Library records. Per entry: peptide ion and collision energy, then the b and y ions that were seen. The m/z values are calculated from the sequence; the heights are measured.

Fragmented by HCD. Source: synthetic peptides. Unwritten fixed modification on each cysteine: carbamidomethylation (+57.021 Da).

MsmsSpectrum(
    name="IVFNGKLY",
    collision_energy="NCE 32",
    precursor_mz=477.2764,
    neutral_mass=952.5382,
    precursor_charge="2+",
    mz_array=[182.081, 213.160, 295.165, 423.260, 480.282, 594.325, 659.388, 741.393, 772.472, 840.461],
    intensity_array=[20.8, 100.0, 13.0, 19.5, 39.0, 44.2, 27.3, 97.4, 3.9, 22.1],
    ion=["y1", "b2", "y2", "y3", "y4", "y5", "b6", "y6", "b7", "y7"]
)

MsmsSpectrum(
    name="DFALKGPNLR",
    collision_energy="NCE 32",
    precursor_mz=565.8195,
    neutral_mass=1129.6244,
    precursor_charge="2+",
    mz_array=[175.119, 263.103, 334.140, 342.711, 399.253, 434.772, 447.224, 499.299, 508.306, 556.320, 632.340, 684.415, 797.499, 868.536],
    intensity_array=[6.0, 48.0, 67.0, 13.0, 9.0, 17.0, 5.0, 13.0, 16.0, 100.0, 2.0, 62.0, 25.0, 16.0],
    ion=["y1", "b2", "b3", "y6++", "y7++", "y8++", "b4", "y4", "y9++", "y5", "b6", "y6", "y7", "y8"]
)

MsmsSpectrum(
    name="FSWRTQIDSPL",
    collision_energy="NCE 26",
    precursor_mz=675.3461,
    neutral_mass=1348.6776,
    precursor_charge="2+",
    mz_array=[229.155, 235.108, 316.187, 431.214, 517.756, 561.272, 577.288, 609.799, 773.404, 806.394, 919.478, 929.505, 1034.505, 1115.584, 1121.537],
    intensity_array=[100.0, 4.0, 15.0, 2.0, 3.0, 2.0, 4.0, 3.0, 2.0, 8.0, 16.0, 2.0, 35.0, 4.0, 71.0],
    ion=["y2", "b2", "y3", "y4", "b8++", "b9++", "b4", "b10++", "y7", "b6", "b7", "y8", "b8", "y9", "b9"]
)

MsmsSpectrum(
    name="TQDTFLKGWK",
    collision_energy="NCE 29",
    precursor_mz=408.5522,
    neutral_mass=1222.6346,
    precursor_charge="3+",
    mz_array=[147.113, 230.114, 259.658, 316.200, 333.192, 345.140, 389.734, 390.214, 440.258, 446.188, 497.771, 518.309, 561.801, 631.393, 778.461, 879.509, 994.536],
    intensity_array=[98.8, 30.9, 2.5, 12.3, 17.3, 9.9, 42.0, 100.0, 46.9, 3.7, 61.7, 83.9, 16.1, 83.9, 56.8, 14.8, 4.9],
    ion=["y1", "b2", "y4++", "y5++", "y2", "b3", "y6++", "y3", "y7++", "b4", "y8++", "y4", "y9++", "y5", "y6", "y7", "y8"]
)

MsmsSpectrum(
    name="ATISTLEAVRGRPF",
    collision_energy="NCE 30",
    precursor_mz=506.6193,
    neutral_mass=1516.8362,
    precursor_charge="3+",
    mz_array=[166.086, 173.092, 263.139, 401.738, 466.259, 522.801, 573.325, 616.841, 673.383, 723.907],
    intensity_array=[7.0, 9.0, 2.0, 3.0, 2.0, 7.0, 19.0, 100.0, 58.0, 6.0],
    ion=["y1", "b2", "y2", "y7++", "y8++", "y9++", "y10++", "y11++", "y12++", "y13++"]
)

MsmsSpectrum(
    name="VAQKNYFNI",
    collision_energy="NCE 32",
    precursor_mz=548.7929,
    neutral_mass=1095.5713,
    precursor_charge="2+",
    mz_array=[132.102, 171.113, 246.145, 299.171, 393.213, 427.266, 541.309, 704.373, 798.414, 851.441, 926.473, 965.484, 997.510],
    intensity_array=[58.0, 100.0, 68.0, 37.0, 13.0, 12.0, 39.0, 79.0, 46.0, 58.0, 33.0, 29.0, 39.0],
    ion=["y1", "b2", "y2", "b3", "y3", "b4", "b5", "b6", "y6", "b7", "y7", "b8", "y8"]
)

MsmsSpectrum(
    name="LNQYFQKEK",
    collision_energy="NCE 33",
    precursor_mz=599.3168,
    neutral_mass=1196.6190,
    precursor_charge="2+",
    mz_array=[147.113, 228.134, 276.155, 340.192, 356.193, 404.250, 421.724, 485.753, 519.256, 526.264, 532.309, 542.775, 666.325, 679.377, 794.383, 842.441, 970.499, 1051.521, 1084.542],
    intensity_array=[28.0, 57.0, 19.0, 3.0, 36.0, 53.0, 4.0, 13.0, 7.0, 3.0, 31.0, 49.0, 3.0, 86.0, 1.0, 100.0, 44.0, 7.0, 24.0],
    ion=["y1", "b2", "y2", "y5++", "b3", "y3", "y6++", "y7++", "b4", "b8++", "y4", "y8++", "b5", "y5", "b6", "y6", "y7", "b8", "y8"]
)

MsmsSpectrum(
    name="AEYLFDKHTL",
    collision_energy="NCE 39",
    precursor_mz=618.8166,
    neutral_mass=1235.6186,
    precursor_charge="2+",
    mz_array=[132.102, 201.087, 233.150, 364.150, 370.208, 380.703, 498.303, 613.330, 760.399, 873.483, 1036.546],
    intensity_array=[10.0, 100.0, 12.0, 37.0, 47.0, 6.0, 16.0, 12.0, 30.0, 9.0, 5.0],
    ion=["y1", "b2", "y2", "b3", "y3", "y6++", "y4", "y5", "y6", "y7", "y8"]
)

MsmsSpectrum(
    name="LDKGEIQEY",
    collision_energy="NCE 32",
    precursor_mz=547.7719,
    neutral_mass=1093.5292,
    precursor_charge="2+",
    mz_array=[182.081, 229.118, 311.124, 328.684, 357.213, 392.714, 414.235, 439.182, 457.235, 543.277, 552.266, 656.361, 784.420, 866.425, 913.463, 981.452],
    intensity_array=[100.0, 17.0, 5.0, 4.0, 5.0, 6.0, 5.0, 2.0, 4.0, 43.0, 3.0, 39.0, 22.0, 10.0, 15.0, 7.0],
    ion=["y1", "b2", "y2", "b6++", "b3", "b7++", "b4", "y3", "b8++", "b5", "y4", "b6", "b7", "y7", "b8", "y8"]
)

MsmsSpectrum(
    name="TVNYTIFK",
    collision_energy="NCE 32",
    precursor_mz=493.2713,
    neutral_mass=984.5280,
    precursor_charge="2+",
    mz_array=[147.113, 201.123, 294.181, 315.166, 407.265, 478.230, 508.313, 671.376, 785.419, 839.430, 884.488],
    intensity_array=[11.0, 29.0, 35.0, 4.0, 15.0, 2.0, 23.0, 19.0, 100.0, 12.0, 8.0],
    ion=["y1", "b2", "y2", "b3", "y3", "b4", "y4", "y5", "y6", "b7", "y7"]
)

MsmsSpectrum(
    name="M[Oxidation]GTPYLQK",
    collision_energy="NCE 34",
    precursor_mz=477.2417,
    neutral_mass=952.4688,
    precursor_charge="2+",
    mz_array=[147.113, 205.064, 275.171, 306.112, 324.689, 375.213, 388.255, 551.319, 566.228, 648.372, 749.419, 806.441],
    intensity_array=[31.0, 80.0, 25.0, 16.0, 26.0, 3.0, 33.0, 20.0, 3.0, 100.0, 9.0, 11.0],
    ion=["y1", "b2", "y2", "b3", "y5++", "y6++", "y3", "y4", "b5", "y5", "y6", "y7"]
)

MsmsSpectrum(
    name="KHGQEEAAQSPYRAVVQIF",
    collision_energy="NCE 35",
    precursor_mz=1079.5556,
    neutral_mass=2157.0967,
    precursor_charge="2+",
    mz_array=[166.086, 266.161, 279.170, 323.183, 407.229, 451.241, 580.284, 663.807, 709.326, 741.858, 777.376, 780.363, 826.911, 832.504, 851.401, 876.445, 940.474, 979.459, 995.567, 997.016, 1015.508, 1066.491, 1092.620, 1179.652, 1307.711, 1378.748, 1449.785],
    intensity_array=[16.3, 100.0, 11.6, 16.3, 7.0, 14.0, 20.9, 2.3, 20.9, 11.6, 14.0, 20.9, 46.5, 11.6, 27.9, 100.0, 72.1, 23.3, 7.0, 30.2, 58.2, 14.0, 55.8, 48.8, 20.9, 27.9, 16.3],
    ion=["y1", "b2", "y2", "b3", "y3", "b4", "b5", "b12++", "b6", "b13++", "b14++", "b7", "b15++", "y7", "b8", "b16++", "b17++", "b9", "y8", "b18++", "y18++", "b10", "y9", "y10", "y11", "y12", "y13"]
)

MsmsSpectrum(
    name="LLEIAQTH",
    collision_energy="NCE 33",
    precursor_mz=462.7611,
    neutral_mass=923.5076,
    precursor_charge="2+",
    mz_array=[156.077, 227.175, 257.124, 356.218, 385.183, 456.220, 569.304, 698.347, 811.431],
    intensity_array=[74.0, 74.0, 100.0, 26.0, 20.0, 79.0, 56.0, 88.0, 21.0],
    ion=["y1", "b2", "y2", "b3", "y3", "y4", "y5", "y6", "y7"]
)

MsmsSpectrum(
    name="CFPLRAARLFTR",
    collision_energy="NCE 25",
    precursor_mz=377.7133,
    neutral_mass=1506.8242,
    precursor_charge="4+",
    mz_array=[175.119, 330.870, 368.565, 400.916, 417.751, 449.938],
    intensity_array=[2.0, 3.0, 4.0, 100.0, 2.0, 27.0],
    ion=["y1", "y8+++", "y9+++", "y10+++", "y7++", "y11+++"]
)